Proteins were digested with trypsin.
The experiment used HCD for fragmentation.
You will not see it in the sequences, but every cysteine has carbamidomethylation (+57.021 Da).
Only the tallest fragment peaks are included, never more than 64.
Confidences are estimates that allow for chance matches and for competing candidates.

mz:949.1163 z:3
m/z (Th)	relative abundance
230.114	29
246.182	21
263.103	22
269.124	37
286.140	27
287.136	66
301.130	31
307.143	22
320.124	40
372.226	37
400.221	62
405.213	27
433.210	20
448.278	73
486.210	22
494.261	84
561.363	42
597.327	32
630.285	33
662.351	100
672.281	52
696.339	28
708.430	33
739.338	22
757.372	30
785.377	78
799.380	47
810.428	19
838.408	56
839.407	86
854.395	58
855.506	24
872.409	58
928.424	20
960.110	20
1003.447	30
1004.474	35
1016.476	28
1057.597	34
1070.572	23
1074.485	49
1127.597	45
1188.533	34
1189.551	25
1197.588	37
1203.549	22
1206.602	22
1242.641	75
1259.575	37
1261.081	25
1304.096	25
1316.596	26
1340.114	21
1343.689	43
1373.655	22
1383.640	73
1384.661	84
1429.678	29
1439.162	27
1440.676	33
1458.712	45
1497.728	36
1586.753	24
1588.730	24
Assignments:
ion	m/z
y2	246.182
b2	301.130
y4	448.278
b5	486.210
y5	561.363
b12++	630.285
b6	672.281
y6	708.430
b7	785.377
b8-H2O	854.395
y7	855.506
b8	872.409
b9	1003.447
b10	1074.485
y10	1127.597
b11	1188.533
y11	1242.641
b12	1259.575
b13	1316.596
y12	1343.689
y13	1458.712
y15	1586.753
Best hit: HYGAGWLSMANAGADTN[Deamidated]GSQFFITTVK
Est. probability: 98%
Runners-up: -
PTMs: deamidation on N17 | Molecular formula: C127H185N33O40S | Theoretical neutral mass: 2844.3177 Da | Precursor mass error: +3.3 ppm | Explained intensity: 38% | Backbone bonds with an ion: 19 of 26 | Neutral mass: 2844.327 Da